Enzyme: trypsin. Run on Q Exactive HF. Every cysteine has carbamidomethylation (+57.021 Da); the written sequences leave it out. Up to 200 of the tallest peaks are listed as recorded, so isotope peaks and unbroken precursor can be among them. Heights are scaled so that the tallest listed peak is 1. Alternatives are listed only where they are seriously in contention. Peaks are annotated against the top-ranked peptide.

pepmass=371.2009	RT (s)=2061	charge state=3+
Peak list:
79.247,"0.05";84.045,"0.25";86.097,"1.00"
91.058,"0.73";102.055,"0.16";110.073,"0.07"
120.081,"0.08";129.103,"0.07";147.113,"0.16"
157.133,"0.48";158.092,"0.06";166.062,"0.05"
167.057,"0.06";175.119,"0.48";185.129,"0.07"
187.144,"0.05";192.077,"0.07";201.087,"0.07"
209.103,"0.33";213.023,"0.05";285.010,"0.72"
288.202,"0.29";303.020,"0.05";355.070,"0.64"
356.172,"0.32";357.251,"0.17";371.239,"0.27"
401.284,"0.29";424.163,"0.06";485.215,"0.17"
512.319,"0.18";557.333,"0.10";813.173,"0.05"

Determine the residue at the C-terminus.
Arginine [R].

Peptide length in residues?
Number of residues: 9.

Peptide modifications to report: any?
Modifications to report: none.

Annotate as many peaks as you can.
- 175.119: y1 +R
- 288.202: y2 +I
- 401.284: y3 +L
- 209.103: b2 +AH
- 356.172: b3 +F
- 485.215: b4 +E
- 158.092: y1-NH3
- 512.319: y4-H2O
- 84.045: imm(E-H2O)
- 86.097: imm(L/I)
- 102.055: imm(E)
- 110.073: imm(H)
- 120.081: imm(F)

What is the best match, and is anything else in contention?
AHFEPELIR
Estimated probability: 0.99
Lower-ranked matches: nothing close

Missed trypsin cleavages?
None were missed.